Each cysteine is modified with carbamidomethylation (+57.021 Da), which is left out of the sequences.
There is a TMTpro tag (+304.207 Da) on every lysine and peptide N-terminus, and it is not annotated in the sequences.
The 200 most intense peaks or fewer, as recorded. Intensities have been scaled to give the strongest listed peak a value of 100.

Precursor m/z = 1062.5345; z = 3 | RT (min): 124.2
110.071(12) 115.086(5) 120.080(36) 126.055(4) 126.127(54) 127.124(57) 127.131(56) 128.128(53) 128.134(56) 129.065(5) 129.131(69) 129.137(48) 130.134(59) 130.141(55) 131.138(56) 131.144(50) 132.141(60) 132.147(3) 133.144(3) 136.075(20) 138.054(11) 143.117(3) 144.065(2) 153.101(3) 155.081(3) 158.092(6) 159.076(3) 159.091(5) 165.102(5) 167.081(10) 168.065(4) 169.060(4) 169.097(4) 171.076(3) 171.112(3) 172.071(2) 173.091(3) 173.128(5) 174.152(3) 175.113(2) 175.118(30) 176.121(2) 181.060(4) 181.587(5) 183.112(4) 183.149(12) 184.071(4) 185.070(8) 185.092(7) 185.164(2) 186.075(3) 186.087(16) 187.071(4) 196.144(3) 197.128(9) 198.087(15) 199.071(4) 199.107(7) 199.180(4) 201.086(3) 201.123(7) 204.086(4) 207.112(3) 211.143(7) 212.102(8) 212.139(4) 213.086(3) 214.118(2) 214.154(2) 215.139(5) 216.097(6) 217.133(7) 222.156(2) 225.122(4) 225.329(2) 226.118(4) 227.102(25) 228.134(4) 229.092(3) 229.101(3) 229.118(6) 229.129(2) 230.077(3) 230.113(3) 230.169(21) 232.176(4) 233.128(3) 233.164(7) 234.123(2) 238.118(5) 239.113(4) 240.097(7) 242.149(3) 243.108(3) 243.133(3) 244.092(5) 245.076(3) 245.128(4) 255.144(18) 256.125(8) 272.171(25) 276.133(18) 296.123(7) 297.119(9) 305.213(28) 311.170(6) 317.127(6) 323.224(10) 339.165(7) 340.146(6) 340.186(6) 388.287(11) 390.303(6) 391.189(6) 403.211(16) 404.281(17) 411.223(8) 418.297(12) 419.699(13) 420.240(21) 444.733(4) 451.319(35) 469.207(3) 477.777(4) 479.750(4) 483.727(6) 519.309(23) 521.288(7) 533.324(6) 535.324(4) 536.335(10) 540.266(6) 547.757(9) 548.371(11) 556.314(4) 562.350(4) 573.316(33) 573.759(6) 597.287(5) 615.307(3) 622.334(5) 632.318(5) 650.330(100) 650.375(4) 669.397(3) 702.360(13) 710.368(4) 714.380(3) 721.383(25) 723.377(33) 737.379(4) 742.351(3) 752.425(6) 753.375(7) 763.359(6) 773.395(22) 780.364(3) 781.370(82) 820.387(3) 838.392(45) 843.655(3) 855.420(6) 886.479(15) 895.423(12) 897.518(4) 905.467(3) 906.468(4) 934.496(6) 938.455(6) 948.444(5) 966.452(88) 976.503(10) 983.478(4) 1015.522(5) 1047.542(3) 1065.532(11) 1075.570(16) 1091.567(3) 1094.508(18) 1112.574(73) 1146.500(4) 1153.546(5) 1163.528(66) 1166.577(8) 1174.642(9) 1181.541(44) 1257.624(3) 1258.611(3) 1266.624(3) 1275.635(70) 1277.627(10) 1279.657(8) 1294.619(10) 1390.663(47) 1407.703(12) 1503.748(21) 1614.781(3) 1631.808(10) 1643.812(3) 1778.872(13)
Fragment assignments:
| m/z | ion |
|---|---|
| 175.118 | y1+ |
| 272.171 | y2+ |
| 403.211 | y3+ |
| 573.316 | y5+ |
| 702.360 | y6+ |
| 773.395 | y7+ |
| 886.479 | y8+ |
| 1015.522 | y9+ |
| 1112.574 | y10+ |
| 1275.635 | y11+ |
| 1390.663 | y12+ |
| 1503.748 | y13+ |
| 1631.808 | y14+ |
| 1778.872 | y15+ |
| 420.240 | b1+ |
| 521.288 | b2+ |
| 650.330 | b3+ |
| 781.370 | b4+ |
| 838.392 | b5+ |
| 966.452 | b6+ |
| 1094.508 | b7+ |
| 1181.541 | b8+ |
| 1294.619 | b9+ |
| 1407.703 | b10+ |
| 158.092 | y1-NH3+ |
| 255.144 | y2-NH3+ |
| 1257.624 | y11-H2O+ |
| 1258.611 | y11-NH3+ |
| 1614.781 | y14-NH3+ |
| 632.318 | b3-H2O+ |
| 763.359 | b4-H2O+ |
| 820.387 | b5-H2O+ |
| 948.444 | b6-H2O+ |
| 1163.528 | b8-H2O+ |
| 622.334 | a3+ |
| 753.375 | a4+ |
| 938.455 | a6+ |
| 1153.546 | a8+ |
| 1266.624 | a9+ |
| 143.117 | int GI-CO |
| 159.076 | int EG-CO |
| 169.060 | int EG-H2O |
| 171.112 | int GI |
| 173.091 | int AE-CO |
| 173.128 | int SL-CO |
| 183.112 | int SL-H2O |
| 186.087 | int GQ |
| 187.071 | int EG |
| 198.087 | int QS-H2O |
| 199.107 | int PE-CO |
| 201.086 | int AE |
| 201.123 | int SL |
| 214.154 | int QI-CO |
| 215.139 | int EI-CO |
| 216.097 | int QS |
| 225.122 | int EI-H2O |
| 227.102 | int PE |
| 229.101 | int MP |
| 229.118 | int ID |
| 242.149 | int QI |
| 243.133 | int EI |
| 276.133 | int FQ |
| 317.127 | int MGQ |
| 340.186 | int PEI |
| 411.223 | int PEIA |
| 540.266 | int PEIAE |
| 597.287 | int PEIAEG |
| 120.080 | F immonium |
| 136.075 | Y immonium |
| 305.213 | intact tag |
| 126.127 | reporter ion |
| 127.124 | reporter ion |
| 127.131 | reporter ion |
| 128.128 | reporter ion |
| 128.134 | reporter ion |
| 129.131 | reporter ion |
| 129.137 | reporter ion |
| 130.134 | reporter ion |
| 130.141 | reporter ion |
| 131.138 | reporter ion |
| 131.144 | reporter ion |
| 132.141 | reporter ion |
| 132.147 | reporter ion |
| 133.144 | reporter ion |
| 176.121 | y1+ isotope |
Proposed peptide: DTEMGQQSLLFQIDYPEIAEGIMPR, 99%
Mods: only the fixed ones
Intensity explained: 72%
Bond coverage: 23 of 24
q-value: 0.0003
Species: Mus musculus

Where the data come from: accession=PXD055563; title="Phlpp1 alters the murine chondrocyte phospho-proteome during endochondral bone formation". The sample was obtained from Mus musculus. Sample details: material: chondrocytes; extract: total protein (unenriched); fraction: 01. The enzyme used for digestion was trypsin. Recorded on Orbitrap Fusion Lumos.